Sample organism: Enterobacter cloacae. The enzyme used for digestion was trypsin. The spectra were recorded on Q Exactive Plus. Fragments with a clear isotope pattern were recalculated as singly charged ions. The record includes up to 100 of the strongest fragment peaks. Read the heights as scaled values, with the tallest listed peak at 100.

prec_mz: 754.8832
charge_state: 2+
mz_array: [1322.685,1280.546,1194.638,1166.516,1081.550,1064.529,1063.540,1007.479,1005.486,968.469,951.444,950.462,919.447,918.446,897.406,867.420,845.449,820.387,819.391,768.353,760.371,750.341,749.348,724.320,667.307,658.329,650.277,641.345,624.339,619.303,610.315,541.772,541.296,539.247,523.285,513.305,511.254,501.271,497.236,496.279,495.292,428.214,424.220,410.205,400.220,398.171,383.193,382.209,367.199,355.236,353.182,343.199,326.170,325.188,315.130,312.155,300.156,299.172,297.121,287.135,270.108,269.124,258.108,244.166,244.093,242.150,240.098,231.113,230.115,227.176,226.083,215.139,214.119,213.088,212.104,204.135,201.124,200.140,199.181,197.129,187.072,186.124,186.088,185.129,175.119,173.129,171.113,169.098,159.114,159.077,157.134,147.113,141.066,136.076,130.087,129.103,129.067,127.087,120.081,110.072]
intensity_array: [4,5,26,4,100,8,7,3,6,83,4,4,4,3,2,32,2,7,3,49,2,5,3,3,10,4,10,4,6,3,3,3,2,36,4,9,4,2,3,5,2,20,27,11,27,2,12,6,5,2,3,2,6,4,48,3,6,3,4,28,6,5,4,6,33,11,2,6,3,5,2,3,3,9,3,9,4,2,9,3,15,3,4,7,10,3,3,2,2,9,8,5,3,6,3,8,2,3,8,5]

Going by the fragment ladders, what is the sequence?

Precursor record: m/z 754.8832 | charge 2+ | neutral mass 1507.752 Da.

y ladder, read from the C-terminal end, beginning with water plus a proton (19.018):
y1 147.113: +128.095 = K
y2 204.135: +57.022 = G
y3 367.199: +163.064 = Y
y4 424.220: +57.021 = G
y5 539.247: +115.027 = maybe D
y6 667.307: +128.060 = Q
y7 768.353: +101.046 = T
y8 867.420: +99.067 = V
y9 968.469: +101.049 = T
y10 1081.550: +113.081 = L/I
y11 1194.638: +113.088 = L/I
y(n) 1322.685: +128.047 = a gap consistent with Q, or A + G
Whole peptide (MH+) minus the last y ion: 186.07 = a gap consistent with W, or A + D, or E + G

b series read N-terminus first; origin at a proton (1.007):
b(n) 187.072: +186.065 = a gap consistent with W, or A + D, or E + G
b(n) 244.093: +57.021 = G
b(n) 315.130: +71.037 = A
b(n) 428.214: +113.084 = L/I
b(n) 541.296: +113.082 = L/I

The steps fix {186.065}GALLTVTQ{115.027}GYGK, where a mass stands for residues that they leave open. I and L are not distinguished.

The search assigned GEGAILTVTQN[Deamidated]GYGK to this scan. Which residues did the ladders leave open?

GE accounts for the 186.065 gap (calc. 186.064).
N[Deamidated] accounts for the 115.027 gap (calc. 115.027).
Its calculated mass is 1507.752 Da, and the precursor gives 1507.752.

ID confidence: 99%
Explained peaks: {"129.067": "int. GA", "129.103": "y1-H2O", "130.087": "y1-NH3", "136.076": "Y immonium", "147.113": "y1", "157.134": "int. AI-CO", "159.077": "a2", "173.129": "int. TV-CO", "185.129": "int. AI", "186.124": "y2-H2O", "187.072": "b2", "197.129": "int. LT-H2O", "199.181": "int. IL-CO", "201.124": "int. TV", "204.135": "y2", "212.104": "int. TQ-H2O", "215.139": "int. LT", "226.083": "b3-H2O", "227.176": "int. IL", "230.115": "int. TQ", "240.098": "int. EGA-H2O", "242.150": "int. GAI", "244.093": "b3", "258.108": "int. EGA", "287.135": "a4", "297.121": "b4-H2O", "315.130": "b4", "355.236": "int. GAIL", "367.199": "y3", "400.220": "a5", "410.205": "b5-H2O", "424.220": "y4", "428.214": "b5", "513.305": "a6", "523.285": "b6-H2O", "539.247": "y5", "541.296": "b6", "624.339": "b7-H2O", "650.277": "y6-NH3", "667.307": "y6", "750.341": "y7-H2O", "768.353": "y7", "867.420": "y8", "950.462": "y9-H2O", "951.444": "y9-NH3", "968.469": "y9", "1063.540": "y10-H2O", "1064.529": "y10-NH3", "1081.550": "y10", "1194.638": "y11", "1322.685": "y13"}